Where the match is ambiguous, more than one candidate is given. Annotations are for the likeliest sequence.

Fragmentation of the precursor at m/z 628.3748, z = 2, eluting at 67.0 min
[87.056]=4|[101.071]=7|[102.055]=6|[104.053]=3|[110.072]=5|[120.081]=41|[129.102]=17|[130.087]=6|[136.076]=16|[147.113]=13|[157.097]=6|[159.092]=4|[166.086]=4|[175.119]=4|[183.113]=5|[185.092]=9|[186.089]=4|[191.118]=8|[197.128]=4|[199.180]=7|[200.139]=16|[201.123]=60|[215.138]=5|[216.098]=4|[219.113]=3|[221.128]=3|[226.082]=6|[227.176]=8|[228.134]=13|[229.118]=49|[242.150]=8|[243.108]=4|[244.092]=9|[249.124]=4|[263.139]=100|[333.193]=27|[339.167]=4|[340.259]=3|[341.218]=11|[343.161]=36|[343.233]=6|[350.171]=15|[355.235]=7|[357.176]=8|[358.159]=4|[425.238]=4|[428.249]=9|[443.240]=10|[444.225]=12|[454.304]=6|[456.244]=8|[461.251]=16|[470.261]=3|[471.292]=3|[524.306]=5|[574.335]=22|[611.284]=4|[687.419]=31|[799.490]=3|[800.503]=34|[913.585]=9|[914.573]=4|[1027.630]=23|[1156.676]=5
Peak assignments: y1 +K 147.113; y2 +W 333.193; y3 +Q 461.251; y4 +L 574.335; y5 +L 687.419; y6 +L 800.503; y7 +L 913.585; y8 +N 1027.630; y9 +E 1156.676; b2 +VE 229.118; b3 +N 343.161; b4 +L 456.244; y1-H2O 129.102; y1-NH3 130.087; y3-H2O 443.240; y3-NH3 444.225; a2 201.123; a4 428.249; int(LL-CO) 199.180; int(NL-CO) 200.139; int(EN-CO) 216.098; int(EN-H2O) 226.082; int(LL) 227.176; int(NL) 228.134; int(LQ) 242.150; int(EN) 244.092; int(ENL-H2O) 339.167; int(LLL) 340.259; int(NLL) 341.218; int(LLQ) 355.235; int(ENL) 357.176; int(NLLL) 454.304; int(ENLL) 470.261; immonium N 87.056; immonium Q 101.071; immonium E 102.055; immonium W 159.092
Call: VENLLLLQWK
ID confidence: 99%
Elemental formula: C60H98N14O15
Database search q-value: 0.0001
Residues the ladder does not order: none

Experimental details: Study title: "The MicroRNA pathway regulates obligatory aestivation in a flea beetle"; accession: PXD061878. Sample from Psylliodes chrysocephalus. Experimental condition: material: whole body, adult females (pool of 4). Cleavage enzyme: trypsin. Setup: Q Exactive, HCD.